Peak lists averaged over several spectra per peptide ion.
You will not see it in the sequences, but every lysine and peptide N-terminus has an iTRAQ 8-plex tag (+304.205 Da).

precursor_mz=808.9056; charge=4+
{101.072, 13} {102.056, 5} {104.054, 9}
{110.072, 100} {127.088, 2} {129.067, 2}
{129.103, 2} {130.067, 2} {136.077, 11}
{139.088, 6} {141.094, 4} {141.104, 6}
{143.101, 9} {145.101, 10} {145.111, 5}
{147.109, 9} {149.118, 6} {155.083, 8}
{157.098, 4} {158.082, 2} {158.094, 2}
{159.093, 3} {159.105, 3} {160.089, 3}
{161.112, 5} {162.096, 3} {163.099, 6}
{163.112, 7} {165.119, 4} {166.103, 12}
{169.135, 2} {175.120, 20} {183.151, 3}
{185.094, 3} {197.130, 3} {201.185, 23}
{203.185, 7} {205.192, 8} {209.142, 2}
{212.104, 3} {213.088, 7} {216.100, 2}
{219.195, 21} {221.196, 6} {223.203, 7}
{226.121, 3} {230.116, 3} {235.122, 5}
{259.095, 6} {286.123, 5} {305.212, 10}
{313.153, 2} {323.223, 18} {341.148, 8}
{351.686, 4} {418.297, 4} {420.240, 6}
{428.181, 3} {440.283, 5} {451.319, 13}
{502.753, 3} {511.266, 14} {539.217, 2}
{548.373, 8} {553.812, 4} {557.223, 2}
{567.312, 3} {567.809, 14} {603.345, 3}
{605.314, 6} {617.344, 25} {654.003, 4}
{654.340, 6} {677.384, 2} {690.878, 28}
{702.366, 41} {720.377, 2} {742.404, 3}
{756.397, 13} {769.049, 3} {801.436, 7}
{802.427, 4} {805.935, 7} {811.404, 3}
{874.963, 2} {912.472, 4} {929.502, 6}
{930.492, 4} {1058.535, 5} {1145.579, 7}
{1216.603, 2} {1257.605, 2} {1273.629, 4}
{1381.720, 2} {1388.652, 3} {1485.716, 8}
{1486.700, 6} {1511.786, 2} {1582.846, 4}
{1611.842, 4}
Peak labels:
- 175.120: y(1)
- 605.314: y(5)
- 702.366: y(6)
- 351.686: y(6)++
- 801.436: y(7)
- 929.502: y(8)
- 1058.535: y(9)
- 1145.579: y(10)
- 1273.629: y(11)
- 1388.652: y(12)
- 1485.716: y(13)
- 511.266: b(5)++
- 567.809: b(6)++
- 617.344: b(7)++
- 690.878: b(8)++
- 1511.786: b(9)
- 756.397: b(9)++
- 805.935: b(10)++
- 654.003: b(13)+++
- 1216.603: b(17)++
- 811.404: b(17)+++
- 158.094: y(1)-NH3
- 912.472: y(8)-NH3
- 502.753: b(5)-NH3++
- 127.088: int PG-CO
- 155.083: int PG
- 169.135: int VP-CO
- 185.094: int PD-CO
- 197.130: int VP
- 213.088: int PD
- 216.100: int QS
- 235.122: int HP
- 286.123: int PGM
- 341.148: int PDQ
- 428.181: int PDQS
- 557.223: int PDQSE
- 101.072: immonium Q
- 102.056: immonium E
- 104.054: immonium M
- 110.072: immonium H
- 136.077: immonium Y
- 305.212: cleaved tag
- 654.340: b(13)+++ 13C
- 802.427: y(7) 13C
- 930.492: y(8) 13C
- 1486.700: y(13) 13C
Shortlist:
* MRHYEIVFMVHPDQSEQVPGMIER - 99%
Explained intensity: 60%; Protein match: Small ribosomal subunit protein bS6 (rpsF, P02358); Residues: 1-24; Order not fixed by the main ion series: M1-E5, G20-E23

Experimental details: The sample was taken from Escherichia coli. Peptides were fragmented with HCD.